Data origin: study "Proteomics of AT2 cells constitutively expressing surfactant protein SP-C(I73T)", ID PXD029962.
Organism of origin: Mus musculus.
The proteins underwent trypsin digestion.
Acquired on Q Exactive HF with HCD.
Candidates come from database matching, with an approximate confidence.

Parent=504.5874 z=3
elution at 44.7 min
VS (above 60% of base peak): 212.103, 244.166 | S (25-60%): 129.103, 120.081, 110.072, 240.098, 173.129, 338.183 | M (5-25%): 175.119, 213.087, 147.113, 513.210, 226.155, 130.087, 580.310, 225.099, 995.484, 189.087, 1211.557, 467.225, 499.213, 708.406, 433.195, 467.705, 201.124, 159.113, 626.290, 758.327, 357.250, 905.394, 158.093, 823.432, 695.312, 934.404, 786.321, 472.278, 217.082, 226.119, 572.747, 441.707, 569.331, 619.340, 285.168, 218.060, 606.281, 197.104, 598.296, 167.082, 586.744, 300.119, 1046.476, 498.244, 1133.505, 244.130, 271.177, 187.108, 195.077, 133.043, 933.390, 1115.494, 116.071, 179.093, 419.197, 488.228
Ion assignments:
338.183 y2
175.119 y1
580.310 y4
995.484 y8
1211.557 y10
467.225 y3
708.406 y5
159.113 a2
158.093 y1-17
823.432 y6
606.281 y10(2+)
498.244 y8(2+)
187.108 b2
Plausible peptides: {"VSISEGDDKIEYR with an M+1 precursor": 0.90}
Calculated mass: 1509.7311 Da
Share of listed intensity explained: 18%
Neutral mass: 1510.740 Da (M+1 peak)